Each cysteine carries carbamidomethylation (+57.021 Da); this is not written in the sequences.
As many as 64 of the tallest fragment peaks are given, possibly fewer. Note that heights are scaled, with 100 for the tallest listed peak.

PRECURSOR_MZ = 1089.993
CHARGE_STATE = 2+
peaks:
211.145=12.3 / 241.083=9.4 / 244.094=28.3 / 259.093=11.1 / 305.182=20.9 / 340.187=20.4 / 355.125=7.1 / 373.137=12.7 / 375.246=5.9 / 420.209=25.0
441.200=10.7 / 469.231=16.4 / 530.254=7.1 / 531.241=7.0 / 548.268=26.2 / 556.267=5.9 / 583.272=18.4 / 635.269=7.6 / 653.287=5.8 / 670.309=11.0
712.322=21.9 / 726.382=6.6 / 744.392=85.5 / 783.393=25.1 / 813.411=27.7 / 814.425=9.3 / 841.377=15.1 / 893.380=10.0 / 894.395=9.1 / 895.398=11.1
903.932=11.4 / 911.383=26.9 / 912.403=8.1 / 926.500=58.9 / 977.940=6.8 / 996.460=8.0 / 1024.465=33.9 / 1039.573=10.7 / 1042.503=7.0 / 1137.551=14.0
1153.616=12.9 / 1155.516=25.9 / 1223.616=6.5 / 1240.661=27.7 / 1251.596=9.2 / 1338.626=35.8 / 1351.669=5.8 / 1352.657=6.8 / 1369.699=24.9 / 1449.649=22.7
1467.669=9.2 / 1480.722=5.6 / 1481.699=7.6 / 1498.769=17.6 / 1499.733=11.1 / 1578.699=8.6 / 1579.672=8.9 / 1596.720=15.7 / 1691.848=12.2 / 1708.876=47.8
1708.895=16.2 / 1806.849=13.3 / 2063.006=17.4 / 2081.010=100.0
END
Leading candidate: GGEEPIEESNILS[+79.9663]PVQDGTK (99%)
Monoisotopic mass: 2177.9729 Da; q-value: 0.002; Protein's organism: Homo sapiens; Precursor neutral mass: 2177.971 Da
Peak assignments: 211.145: internal PI; 241.083: internal EE-H2O; 244.094: b_3; 259.093: internal EE; 305.182: y_3; 340.187: internal EPI; 355.125: b_4-H2O; 373.137: b_4; 420.209: y_4; 469.231: internal EEPI; 530.254: y_5-H2O; 531.241: y_5-NH3; 548.268: y_5; 583.272: b_6; 670.309: internal PIEESN; 712.322: b_7; 726.382: y_7-H2O; 744.392: y_7; 813.411: y_8-H3PO4; 893.380: y_8-H2O; 903.932: y_16²⁺; 911.383: y_8; 926.500: y_9-H3PO4; 1024.465: y_9; 1039.573: y_10-H3PO4; 1137.551: y_10; 1153.616: y_11-H3PO4; 1155.516: b_11; 1240.661: y_12-H3PO4; 1251.596: y_11; 1338.626: y_12; 1369.699: y_13-H3PO4; 1449.649: y_13-H2O; 1467.669: y_13; 1578.699: y_14-H2O; 1579.672: y_14-NH3; 1596.720: y_14; 1708.876: y_16-H3PO4; 1806.849: y_16

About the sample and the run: Derived from Homo sapiens. Digestion enzyme: trypsin. Instrument of acquisition: Q Exactive HF-X. Processing: isotope clusters collapsed and converted to charge 1; other peaks left as measured.